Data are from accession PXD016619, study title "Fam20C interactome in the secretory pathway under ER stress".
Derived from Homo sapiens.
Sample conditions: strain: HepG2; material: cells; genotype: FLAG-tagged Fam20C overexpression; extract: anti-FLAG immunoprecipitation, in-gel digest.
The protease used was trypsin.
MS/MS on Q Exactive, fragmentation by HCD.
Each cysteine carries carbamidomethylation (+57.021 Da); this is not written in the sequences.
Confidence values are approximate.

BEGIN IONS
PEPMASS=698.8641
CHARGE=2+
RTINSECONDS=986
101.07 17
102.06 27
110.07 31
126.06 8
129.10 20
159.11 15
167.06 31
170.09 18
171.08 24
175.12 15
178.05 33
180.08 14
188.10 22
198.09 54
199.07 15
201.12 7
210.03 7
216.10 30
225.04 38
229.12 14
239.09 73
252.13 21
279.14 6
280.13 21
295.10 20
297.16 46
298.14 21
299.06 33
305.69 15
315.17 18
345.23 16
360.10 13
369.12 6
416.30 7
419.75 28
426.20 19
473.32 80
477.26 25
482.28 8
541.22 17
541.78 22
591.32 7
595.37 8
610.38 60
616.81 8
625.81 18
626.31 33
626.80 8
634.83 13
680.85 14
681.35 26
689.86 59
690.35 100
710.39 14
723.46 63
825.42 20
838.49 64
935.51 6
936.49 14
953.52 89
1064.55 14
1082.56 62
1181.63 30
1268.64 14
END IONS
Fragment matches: y1 175.12, y3 345.23, y9 1082.56, y9++ 541.78, y11 1268.64, b3 315.17, b5 591.32, y9-H2O 1064.55, y11-H2O++ 625.81, y11-NH3++ 626.31, b3-H2O 297.16, b3-NH3 298.14, precursor-H2O++ 689.86, precursor-NH3++ 690.35, imm E 102.06
Peptide: KEGYIPSNYVAR (fair); alternatively KGEYIPSNYVAR (speculative)
These differ by one swap of neighbours.